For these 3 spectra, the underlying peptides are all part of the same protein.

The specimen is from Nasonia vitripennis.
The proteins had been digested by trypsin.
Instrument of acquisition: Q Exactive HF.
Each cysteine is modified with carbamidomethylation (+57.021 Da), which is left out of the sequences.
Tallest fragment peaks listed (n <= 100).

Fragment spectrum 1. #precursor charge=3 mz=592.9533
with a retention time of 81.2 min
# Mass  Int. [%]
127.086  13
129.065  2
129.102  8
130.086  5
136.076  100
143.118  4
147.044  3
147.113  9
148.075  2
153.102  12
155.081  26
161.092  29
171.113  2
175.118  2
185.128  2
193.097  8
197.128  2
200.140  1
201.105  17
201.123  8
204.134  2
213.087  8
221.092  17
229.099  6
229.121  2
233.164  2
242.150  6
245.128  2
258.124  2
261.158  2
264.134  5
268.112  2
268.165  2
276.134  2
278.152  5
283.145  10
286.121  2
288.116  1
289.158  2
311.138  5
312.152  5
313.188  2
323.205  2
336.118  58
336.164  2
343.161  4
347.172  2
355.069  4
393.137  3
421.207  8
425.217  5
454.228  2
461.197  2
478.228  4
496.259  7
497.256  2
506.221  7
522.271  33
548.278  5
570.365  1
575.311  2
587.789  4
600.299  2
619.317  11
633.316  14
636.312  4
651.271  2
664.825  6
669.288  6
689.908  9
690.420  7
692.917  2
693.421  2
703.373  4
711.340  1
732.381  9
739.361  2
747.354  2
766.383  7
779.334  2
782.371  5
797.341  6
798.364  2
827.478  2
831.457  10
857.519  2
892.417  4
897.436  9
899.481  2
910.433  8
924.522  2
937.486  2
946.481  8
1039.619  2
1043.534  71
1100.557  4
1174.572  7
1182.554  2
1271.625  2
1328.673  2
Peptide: YGDLGPMPDVVHAFMK
How sure: 99%
Identified fragments: 127.086 (int(GP-CO)) | 129.102 (y1-H2O) | 130.086 (y1-NH3) | 136.076 (Imm-Y) | 143.118 (int(LG-CO)) | 147.113 (y1) | 155.081 (int(GP)) | 171.113 (int(LG)) | 193.097 (a2) | 201.105 (int(PM-CO)) | 213.087 (int(PD)) | 221.092 (b2) | 229.099 (int(PM)) | 268.165 (int(LGP)) | 278.152 (y2) | 286.121 (int(GPM)) | 312.152 (int(PDV)) | 336.118 (b3) | 343.161 (int(GDLG)) | 425.217 (y3) | 478.228 (a5) | 496.259 (y4) | 506.221 (b5) | 522.271 (y9(2+)) | 548.278 (int(PDVVH)) | 587.789 (y10(2+)) | 619.317 (int(PDVVHA)) | 633.316 (y5) | 636.312 (y11(2+)) | 664.825 (y12(2+)) | 732.381 (y6) | 831.457 (y7) | 946.481 (y8) | 1043.534 (y9) | 1174.572 (y10) | 1271.625 (y11)

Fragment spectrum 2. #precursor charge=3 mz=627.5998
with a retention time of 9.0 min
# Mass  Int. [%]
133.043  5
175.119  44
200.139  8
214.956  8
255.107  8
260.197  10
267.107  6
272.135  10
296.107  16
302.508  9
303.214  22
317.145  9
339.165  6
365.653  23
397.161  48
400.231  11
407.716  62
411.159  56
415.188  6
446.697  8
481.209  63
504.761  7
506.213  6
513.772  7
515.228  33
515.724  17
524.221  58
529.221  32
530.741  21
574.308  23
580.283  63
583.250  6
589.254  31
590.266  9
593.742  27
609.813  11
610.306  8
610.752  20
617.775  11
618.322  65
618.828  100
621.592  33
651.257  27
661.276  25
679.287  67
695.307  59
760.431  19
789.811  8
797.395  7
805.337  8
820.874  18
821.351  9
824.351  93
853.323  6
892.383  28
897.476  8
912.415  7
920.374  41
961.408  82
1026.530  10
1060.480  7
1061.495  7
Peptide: DRHDHCVHEDYNQR
How sure: 99%
Identified fragments: 133.043 (Imm-C(cam)) | 175.119 (y1) | 255.107 (b2-NH3) | 267.107 (int(HE)) | 272.135 (b2) | 411.159 (b6(2+)) | 481.209 (y7(2+)) | 506.213 (b4-H2O) | 524.221 (b4) | 529.221 (b8(2+)) | 530.741 (y8(2+)) | 580.283 (y4) | 589.254 (y13(3+)) | 593.742 (b9(2+)) | 610.752 (y9(2+)) | 621.592 (parent-H2O(3+)) | 651.257 (b10(2+)) | 661.276 (b5) | 679.287 (y10(2+)) | 695.307 (y5) | 789.811 (b12(2+)) | 805.337 (y12(2+)) | 824.351 (y6) | 892.383 (a7) | 920.374 (b7) | 961.408 (y7) | 1060.480 (y8)

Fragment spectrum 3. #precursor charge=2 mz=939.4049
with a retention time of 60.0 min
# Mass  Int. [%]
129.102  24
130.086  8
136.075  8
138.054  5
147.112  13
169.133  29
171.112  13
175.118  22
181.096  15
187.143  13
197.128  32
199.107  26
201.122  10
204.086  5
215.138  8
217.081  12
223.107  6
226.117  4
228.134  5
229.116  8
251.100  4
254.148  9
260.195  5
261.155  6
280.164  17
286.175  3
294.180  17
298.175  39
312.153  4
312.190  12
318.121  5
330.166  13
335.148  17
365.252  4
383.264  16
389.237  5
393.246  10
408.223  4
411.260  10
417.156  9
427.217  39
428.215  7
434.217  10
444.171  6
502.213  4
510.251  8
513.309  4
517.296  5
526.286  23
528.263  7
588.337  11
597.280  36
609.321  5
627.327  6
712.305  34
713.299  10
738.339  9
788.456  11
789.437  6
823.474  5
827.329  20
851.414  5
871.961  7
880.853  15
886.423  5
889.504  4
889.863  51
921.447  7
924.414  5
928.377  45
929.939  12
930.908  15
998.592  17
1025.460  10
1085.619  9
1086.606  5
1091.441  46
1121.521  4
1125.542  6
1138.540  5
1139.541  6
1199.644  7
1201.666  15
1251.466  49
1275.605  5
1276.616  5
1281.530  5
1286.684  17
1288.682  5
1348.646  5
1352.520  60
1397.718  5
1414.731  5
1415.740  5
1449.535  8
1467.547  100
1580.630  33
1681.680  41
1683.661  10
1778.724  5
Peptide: VPTIDTCYTDDYVCR
How sure: 99%
Identified fragments: 136.075 (Imm-Y) | 169.133 (a2) | 171.112 (int(PT-CO)) | 175.118 (y1) | 181.096 (int(PT-H2O)) | 187.143 (int(TI-CO)) | 197.128 (b2) | 199.107 (int(PT)) | 201.122 (int(ID-CO)) | 215.138 (int(TI)) | 229.116 (int(ID)) | 280.164 (b3-H2O) | 294.180 (int(PTI-H2O)) | 298.175 (b3) | 312.153 (int(TID-H2O)) | 312.190 (int(PTI)) | 318.121 (y2-NH3) | 330.166 (int(TID)) | 335.148 (y2) | 383.264 (a4) | 393.246 (b4-H2O) | 411.260 (b4) | 427.217 (int(PTID)) | 434.217 (y3) | 526.286 (b5) | 528.263 (int(PTIDT)) | 597.280 (y4) | 609.321 (b6-H2O) | 627.327 (b6) | 712.305 (y5) | 827.329 (y6) | 889.863 (y14(2+)) | 928.377 (y7) | 1091.441 (y8) | 1251.466 (y9) | 1281.530 (b11) | 1352.520 (y10) | 1449.535 (y11-H2O) | 1467.547 (y11) | 1580.630 (y12) | 1681.680 (y13) | 1778.724 (y14)
Probable second peptide in the scan: SESSAQSNSPISLAQEIK, 2+, precursor 938.47. Ions: 147.112 (y1) | 217.081 (b2) | 260.195 (y2) | 389.237 (y3) | 517.296 (y4) | 588.337 (y5) | 1085.619 (y10) | 1286.684 (y12)

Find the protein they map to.
NADH dehydrogenase [ubiquinone] 1 beta subcomplex subunit 10 (100115781, A0A7M6UDI7).

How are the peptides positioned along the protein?
VPTIDTCYTDDYVCR (50-64), DRHDHCVHEDYNQR (87-100), YGDLGPMPDVVHAFMK (123-138).

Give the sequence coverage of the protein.
45 of 167 residues, which is 27%.